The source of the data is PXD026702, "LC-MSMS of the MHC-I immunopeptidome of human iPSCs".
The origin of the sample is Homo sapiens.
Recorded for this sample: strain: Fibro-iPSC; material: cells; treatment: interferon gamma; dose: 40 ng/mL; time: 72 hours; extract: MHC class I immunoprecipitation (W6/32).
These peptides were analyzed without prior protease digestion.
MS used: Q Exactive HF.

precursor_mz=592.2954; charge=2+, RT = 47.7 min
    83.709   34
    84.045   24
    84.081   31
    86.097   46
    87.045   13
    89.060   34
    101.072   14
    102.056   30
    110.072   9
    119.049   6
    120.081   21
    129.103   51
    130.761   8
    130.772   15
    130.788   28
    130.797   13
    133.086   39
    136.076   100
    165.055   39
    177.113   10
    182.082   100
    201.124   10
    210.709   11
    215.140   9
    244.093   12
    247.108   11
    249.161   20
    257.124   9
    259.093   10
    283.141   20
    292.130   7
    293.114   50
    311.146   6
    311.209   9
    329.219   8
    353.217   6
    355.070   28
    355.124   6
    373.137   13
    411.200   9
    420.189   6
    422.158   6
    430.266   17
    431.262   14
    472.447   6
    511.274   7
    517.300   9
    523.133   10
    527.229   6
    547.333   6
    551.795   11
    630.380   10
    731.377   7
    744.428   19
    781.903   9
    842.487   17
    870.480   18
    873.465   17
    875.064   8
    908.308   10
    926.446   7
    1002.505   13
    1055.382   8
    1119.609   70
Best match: SKLTSLNEEY [firm, 99%]
Mods: none
Chemical formula: C51H82N12O20
Calculated monoisotopic mass: 1182.5768 Da
Precursor error: -0.5 ppm
Explained intensity: 41%
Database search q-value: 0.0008
Protein's organism: Homo sapiens
Measured neutral mass: 1182.576 Da
Order not shown by the fragments: S1-L3
Fragment annotation: 84.045 (immonium E-H2O) | 84.081 (immonium K-NH3) | 86.097 (immonium L/I) | 102.056 (immonium E) | 136.076 (immonium Y) | 182.082 (y1+) | 293.114 (y2-H2O+) | 311.209 (b3-H2O+) | 329.219 (b3+) | 355.124 (int NEE-H2O) | 373.137 (int NEE) | 422.158 (y3-H2O+) | 430.266 (b4+) | 517.300 (b5+) | 630.380 (b6+) | 744.428 (b7+) | 873.465 (b8+) | 1002.505 (b9+)